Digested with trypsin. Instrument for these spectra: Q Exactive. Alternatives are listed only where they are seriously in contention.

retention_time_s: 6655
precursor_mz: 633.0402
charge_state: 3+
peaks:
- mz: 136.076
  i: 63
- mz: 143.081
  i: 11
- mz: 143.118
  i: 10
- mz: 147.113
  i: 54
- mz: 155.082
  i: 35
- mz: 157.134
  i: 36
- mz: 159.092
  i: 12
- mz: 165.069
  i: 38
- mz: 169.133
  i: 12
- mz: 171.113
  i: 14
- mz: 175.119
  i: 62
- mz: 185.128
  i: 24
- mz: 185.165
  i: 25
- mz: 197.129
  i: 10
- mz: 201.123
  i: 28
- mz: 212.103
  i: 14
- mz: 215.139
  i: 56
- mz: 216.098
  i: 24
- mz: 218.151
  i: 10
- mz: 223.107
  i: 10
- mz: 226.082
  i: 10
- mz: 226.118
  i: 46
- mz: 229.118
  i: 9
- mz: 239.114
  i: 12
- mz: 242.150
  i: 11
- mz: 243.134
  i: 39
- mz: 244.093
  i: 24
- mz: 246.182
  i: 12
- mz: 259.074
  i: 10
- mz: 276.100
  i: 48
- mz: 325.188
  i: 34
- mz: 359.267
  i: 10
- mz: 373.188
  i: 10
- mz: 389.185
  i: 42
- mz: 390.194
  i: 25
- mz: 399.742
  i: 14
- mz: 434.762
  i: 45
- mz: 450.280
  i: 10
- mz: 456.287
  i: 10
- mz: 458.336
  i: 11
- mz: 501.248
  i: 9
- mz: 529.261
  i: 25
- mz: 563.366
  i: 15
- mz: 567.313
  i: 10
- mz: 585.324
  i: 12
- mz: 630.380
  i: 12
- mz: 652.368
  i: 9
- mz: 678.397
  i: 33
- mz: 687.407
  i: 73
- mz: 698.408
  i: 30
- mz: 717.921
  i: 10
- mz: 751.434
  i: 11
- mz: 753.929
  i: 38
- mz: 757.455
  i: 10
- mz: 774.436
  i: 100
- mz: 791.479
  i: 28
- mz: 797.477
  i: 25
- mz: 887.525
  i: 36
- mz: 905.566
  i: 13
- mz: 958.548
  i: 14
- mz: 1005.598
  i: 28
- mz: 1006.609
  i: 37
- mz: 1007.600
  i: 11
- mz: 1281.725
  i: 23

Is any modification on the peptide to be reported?
Negative.

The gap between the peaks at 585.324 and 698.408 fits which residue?
For a gap of 113.084, the match is leucine or isoleucine (L/I), with residue mass 113.084.

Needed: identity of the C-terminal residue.
That is lysine (K).

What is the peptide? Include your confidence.
IEAGTLLVAAAISGGDVLVK
Match probability: 99%

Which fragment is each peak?
147.113  y1 +K
246.182  y2 +V
359.267  y3 +L
458.336  y4 +V
630.380  y6 +GD
687.407  y7 +G
774.436  y8 +S
887.525  y9 +I
958.548  y10 +A
243.134  b2 +IE
585.324  b6
698.408  b7 +L
797.477  b8 +V
567.313  b6-H2O
215.139  a2
242.150  VAA internal
Probable co-eluting peptide: M(+15.99)QLPQFQTLIDIFKR, 3+, precursor 632.01. Ions: y1 175.119, b2 276.100, b3 389.185, y3 450.280, y4 563.366, y5 678.397, y6 791.479